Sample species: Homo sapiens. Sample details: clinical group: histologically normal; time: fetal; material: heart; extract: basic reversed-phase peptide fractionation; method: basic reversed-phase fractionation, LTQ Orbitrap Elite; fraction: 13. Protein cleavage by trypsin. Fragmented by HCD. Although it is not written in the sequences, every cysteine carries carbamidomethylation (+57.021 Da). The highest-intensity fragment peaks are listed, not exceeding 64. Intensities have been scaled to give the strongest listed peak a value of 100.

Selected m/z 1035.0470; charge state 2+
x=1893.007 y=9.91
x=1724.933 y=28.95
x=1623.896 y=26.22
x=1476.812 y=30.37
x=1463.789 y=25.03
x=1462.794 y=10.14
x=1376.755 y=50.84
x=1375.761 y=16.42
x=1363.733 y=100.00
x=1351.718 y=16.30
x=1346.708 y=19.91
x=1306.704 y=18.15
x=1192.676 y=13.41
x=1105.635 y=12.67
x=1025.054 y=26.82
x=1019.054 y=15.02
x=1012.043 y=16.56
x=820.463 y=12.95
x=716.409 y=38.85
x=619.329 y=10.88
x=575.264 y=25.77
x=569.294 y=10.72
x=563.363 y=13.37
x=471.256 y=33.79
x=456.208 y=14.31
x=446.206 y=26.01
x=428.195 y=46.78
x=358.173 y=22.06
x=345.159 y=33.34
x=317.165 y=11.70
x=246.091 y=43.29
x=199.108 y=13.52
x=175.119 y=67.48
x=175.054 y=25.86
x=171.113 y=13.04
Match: [+43.0058]-MAVTFIGNSTAIQELFKR (0.99)
Modified residues: carbamylation on the N-terminus; Chemical formula: C92H149N25O27S; Theoretical neutral mass: 2068.0775 Da; Precursor error: +0.9 ppm; Backbone bonds with an ion: 12 of 17; Protein match: Tubulin beta chain (TUBB, P07437); Location: 363-380; Protein's organism: Homo sapiens; Observed mass: 2068.079 Da
Fragment ions:
1363.733	y12
175.119	y1
428.195	b4-H2O
246.091	b2
345.159	b3
1476.812	y13
1724.933	y15
1623.896	y14
446.206	b4
175.054	b1
575.264	b5-H2O
1346.708	y12-NH3
1306.704	y11
1192.676	y10
563.363	y4
171.113	AV internal
820.463	y6
1105.635	y9
317.165	a3